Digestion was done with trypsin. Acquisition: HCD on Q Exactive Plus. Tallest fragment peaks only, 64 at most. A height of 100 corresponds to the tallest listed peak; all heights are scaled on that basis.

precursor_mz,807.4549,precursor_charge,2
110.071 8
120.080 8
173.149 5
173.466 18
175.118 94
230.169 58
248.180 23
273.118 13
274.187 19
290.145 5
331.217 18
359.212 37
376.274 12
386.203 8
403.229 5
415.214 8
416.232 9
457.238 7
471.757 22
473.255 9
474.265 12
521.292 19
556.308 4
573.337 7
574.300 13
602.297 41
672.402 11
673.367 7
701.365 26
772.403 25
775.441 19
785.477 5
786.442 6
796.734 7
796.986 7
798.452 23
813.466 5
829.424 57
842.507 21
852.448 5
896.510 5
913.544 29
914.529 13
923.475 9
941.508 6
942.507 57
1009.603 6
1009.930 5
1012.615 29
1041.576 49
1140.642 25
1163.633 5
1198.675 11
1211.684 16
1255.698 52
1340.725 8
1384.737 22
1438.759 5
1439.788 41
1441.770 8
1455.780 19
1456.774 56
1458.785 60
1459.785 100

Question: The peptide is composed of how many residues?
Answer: Residue count: 14.

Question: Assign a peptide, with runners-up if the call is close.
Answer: (tmt)-EGGEVAGIVVALDR (confidence 0.99)

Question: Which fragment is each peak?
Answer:
y1+: 175.118
tag ion: 230.169
y2-NH3+: 273.118
y2+: 290.145
a1+: 331.217
b1+: 359.212
y3-NH3+: 386.203
y3+: 403.229
b2+: 416.232
y4-NH3+: 457.238
b3+: 473.255
y4+: 474.265
y5-NH3+: 556.308
y5+: 573.337
a4+: 574.300
b4+: 602.297
y6+: 672.402
a5+: 673.367
b5+: 701.365
b6+: 772.403
precursor-H2O++: 798.452
b7+: 829.424
y8+: 842.507
y9-NH3+: 896.510
y9+: 913.544
b8+: 942.507
y10+: 1012.615
b9+: 1041.576
b10+: 1140.642
y12+: 1198.675
b11+: 1211.684
y13+: 1255.698
b13+: 1439.788

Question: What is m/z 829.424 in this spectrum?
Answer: Peak m/z 829.424 -> b7+: the first 7 residues (EGGEVAG), charge 1+.